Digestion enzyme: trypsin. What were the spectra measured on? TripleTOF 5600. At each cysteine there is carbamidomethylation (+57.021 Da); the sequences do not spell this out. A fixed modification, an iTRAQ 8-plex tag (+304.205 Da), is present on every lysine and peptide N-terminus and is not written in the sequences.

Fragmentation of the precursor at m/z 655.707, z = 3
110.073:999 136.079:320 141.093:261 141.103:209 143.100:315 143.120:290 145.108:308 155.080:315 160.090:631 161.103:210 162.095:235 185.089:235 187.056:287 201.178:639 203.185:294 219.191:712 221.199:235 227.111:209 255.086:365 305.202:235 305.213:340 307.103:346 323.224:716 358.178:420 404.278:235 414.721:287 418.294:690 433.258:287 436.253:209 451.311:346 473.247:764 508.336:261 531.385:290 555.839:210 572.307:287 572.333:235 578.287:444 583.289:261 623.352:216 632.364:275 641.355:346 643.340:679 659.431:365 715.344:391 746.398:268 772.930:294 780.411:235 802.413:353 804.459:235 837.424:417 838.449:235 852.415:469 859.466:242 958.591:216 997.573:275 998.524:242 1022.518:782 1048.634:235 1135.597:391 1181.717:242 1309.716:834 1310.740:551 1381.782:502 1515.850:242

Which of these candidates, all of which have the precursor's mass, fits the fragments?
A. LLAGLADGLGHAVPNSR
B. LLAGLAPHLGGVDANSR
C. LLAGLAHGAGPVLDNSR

Option A: LLAGLADGLGHAVPNSR. Matched b and y ions: 9 for A, 3 for B and 3 for C.

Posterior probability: 99%
Fragment assignments: {"immonium H": 110.073, "whole tag": 305.213, "y(3)-H2O": 358.178, "b(1)": 418.294, "y(4)": 473.247, "b(2)": 531.385, "y(5)": 572.307, "y(6)": 643.340, "b(4)": 659.431, "y(7)": 780.411, "y(8)": 837.424, "b(7)": 958.591, "b(8)-H2O": 997.573}